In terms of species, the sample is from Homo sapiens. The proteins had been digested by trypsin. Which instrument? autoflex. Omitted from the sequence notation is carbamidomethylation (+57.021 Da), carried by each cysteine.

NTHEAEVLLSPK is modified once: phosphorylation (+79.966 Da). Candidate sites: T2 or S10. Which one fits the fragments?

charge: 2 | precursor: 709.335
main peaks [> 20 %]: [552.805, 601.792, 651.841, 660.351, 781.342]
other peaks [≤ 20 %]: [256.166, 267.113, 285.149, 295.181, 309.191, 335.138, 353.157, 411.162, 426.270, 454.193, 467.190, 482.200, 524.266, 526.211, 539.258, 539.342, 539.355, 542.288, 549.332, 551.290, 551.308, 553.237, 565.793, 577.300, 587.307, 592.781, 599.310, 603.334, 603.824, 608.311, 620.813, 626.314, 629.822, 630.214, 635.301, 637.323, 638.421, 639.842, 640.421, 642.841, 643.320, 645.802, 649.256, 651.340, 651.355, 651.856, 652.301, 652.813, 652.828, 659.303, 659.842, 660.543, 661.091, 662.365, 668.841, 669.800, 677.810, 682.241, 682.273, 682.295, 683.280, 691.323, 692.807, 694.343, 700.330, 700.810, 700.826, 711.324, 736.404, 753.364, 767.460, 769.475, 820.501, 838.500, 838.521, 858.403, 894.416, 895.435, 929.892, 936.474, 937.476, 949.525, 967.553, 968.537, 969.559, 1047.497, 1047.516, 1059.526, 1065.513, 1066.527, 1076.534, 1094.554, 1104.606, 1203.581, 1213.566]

The modification sits at S10, so the peptide is NTHEAEVLLS[Phospho]PK. Take b3 at 353.157, y10 2+ at 601.792 and b7 at 781.342: this evidence fits S10 and not T2.

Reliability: secure
Identified fragments: {"335.138": "b3-H2O", "353.157": "b3", "411.162": "y3", "426.270": "y4-H3PO4", "482.200": "b4", "524.266": "y9-H2O 2+", "539.355": "y5-H3PO4", "552.805": "y10-H3PO4 2+", "553.237": "b5", "587.307": "b11-H3PO4 2+", "592.781": "y10-H2O 2+", "601.792": "y10 2+", "603.334": "y11-H3PO4 2+", "637.323": "y5", "638.421": "y6-H3PO4", "643.320": "y11-H2O 2+", "660.351": "precursor-H3PO4 2+", "682.273": "b6", "700.330": "precursor-H2O 2+", "700.826": "precursor-NH3 2+", "736.404": "y6", "767.460": "y7-H3PO4", "781.342": "b7", "838.500": "y8-H3PO4", "894.416": "b8", "936.474": "y8", "967.553": "y9-H3PO4", "1047.516": "y9-H2O", "1065.513": "y9", "1076.534": "b10-H3PO4", "1104.606": "y10-H3PO4"}